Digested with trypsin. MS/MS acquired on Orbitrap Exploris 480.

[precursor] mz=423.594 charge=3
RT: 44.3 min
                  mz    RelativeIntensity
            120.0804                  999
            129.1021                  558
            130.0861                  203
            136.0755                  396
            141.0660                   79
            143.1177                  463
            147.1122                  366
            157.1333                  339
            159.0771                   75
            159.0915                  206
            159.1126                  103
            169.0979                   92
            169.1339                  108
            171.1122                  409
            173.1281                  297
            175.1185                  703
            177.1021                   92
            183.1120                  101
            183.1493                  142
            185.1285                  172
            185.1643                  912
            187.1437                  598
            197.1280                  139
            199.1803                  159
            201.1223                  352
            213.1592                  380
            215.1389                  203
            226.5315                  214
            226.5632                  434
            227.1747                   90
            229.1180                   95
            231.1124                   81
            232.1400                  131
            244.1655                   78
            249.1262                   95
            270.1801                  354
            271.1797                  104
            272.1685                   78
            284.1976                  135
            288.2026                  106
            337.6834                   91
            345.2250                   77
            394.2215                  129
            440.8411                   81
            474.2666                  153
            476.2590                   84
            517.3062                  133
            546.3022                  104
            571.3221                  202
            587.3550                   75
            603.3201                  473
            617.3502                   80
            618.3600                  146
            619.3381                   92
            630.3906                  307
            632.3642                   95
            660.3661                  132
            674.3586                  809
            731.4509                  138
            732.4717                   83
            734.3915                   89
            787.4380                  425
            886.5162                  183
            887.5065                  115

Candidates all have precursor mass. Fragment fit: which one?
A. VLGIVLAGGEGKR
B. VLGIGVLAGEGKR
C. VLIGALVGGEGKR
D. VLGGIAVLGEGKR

Option A.

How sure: secure
Labelled peaks:
175.1185	y1
185.1643	a2
213.1592	b2
270.1801	b3
284.1976	LGI internal
337.6834	y7^2+
394.2215	y8^2+
546.3022	y5
603.3201	y6
674.3586	y7
787.4380	y8
886.5162	y9